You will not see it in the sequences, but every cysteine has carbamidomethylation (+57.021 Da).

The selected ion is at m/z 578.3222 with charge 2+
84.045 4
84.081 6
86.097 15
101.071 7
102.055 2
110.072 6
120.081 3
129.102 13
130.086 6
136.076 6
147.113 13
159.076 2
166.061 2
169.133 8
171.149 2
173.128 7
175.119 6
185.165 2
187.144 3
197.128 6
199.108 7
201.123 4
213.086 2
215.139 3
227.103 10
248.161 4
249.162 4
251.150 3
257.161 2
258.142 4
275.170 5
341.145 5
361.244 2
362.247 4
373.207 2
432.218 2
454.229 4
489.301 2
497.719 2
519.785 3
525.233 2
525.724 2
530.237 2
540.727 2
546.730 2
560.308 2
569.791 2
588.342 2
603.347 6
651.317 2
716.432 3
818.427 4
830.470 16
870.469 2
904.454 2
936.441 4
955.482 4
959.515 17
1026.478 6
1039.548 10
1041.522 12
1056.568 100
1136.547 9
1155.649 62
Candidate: VPENINTLQK (99%)
Formula: C50H86N14O17
Calculated mass: 1154.6295 Da
Error: +0.3 ppm
Share of listed intensity explained: 60%
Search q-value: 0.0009
Neutral mass: 1154.630 Da
Order not fixed by the main ion series: T7-L8
Explained peaks:
84.045 4 imm(E-H2O)
84.081 6 imm(K-NH3)
86.097 15 imm(L/I)
101.071 7 imm(Q)
102.055 2 imm(E)
110.072 6 unassigned
120.081 3 unassigned
129.102 13 y1-H2O
130.086 6 y1-NH3
136.076 6 unassigned
147.113 13 y1
159.076 2 unassigned
166.061 2 unassigned
169.133 8 a2
171.149 2 unassigned
173.128 7 unassigned
175.119 6 unassigned
185.165 2 unassigned
187.144 3 int(TL-CO)
197.128 6 b2
199.108 7 int(PE-CO)
201.123 4 unassigned
213.086 2 unassigned
215.139 3 int(TL)
227.103 10 int(PE)
248.161 4 unassigned
249.162 4 unassigned
251.150 3 unassigned
257.161 2 y2-H2O
258.142 4 y2-NH3
275.170 5 y2
341.145 5 int(PEN)
361.244 2 unassigned
362.247 4 unassigned
373.207 2 unassigned
432.218 2 unassigned
454.229 4 int(PENI)
489.301 2 y4
497.719 2 unassigned
519.785 3 y9-H2O²⁺
525.233 2 unassigned
525.724 2 unassigned
530.237 2 unassigned
540.727 2 unassigned
546.730 2 unassigned
560.308 2 unassigned
569.791 2 unassigned
588.342 2 unassigned
603.347 6 y5
651.317 2 unassigned
716.432 3 y6
818.427 4 unassigned
830.470 16 y7
870.469 2 unassigned
904.454 2 unassigned
936.441 4 unassigned
955.482 4 unassigned
959.515 17 y8
1026.478 6 unassigned
1039.548 10 y9-NH3
1041.522 12 unassigned
1056.568 100 y9
1136.547 9 unassigned
1155.649 62 unassigned

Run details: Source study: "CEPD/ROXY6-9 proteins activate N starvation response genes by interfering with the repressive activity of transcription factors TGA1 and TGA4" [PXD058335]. The biological material was derived from Arabidopsis thaliana. Conditions of this sample: strain: Col-0; material: root; treatment: biotin 150 µM, 1 h; extract: streptavidin pull-down of biotinylated proteins. Enzyme: trypsin. Source instrument: Q Exactive HF. The peak lists were processed by MaxQuant, which moves fragments of known charge to their 1+ m/z.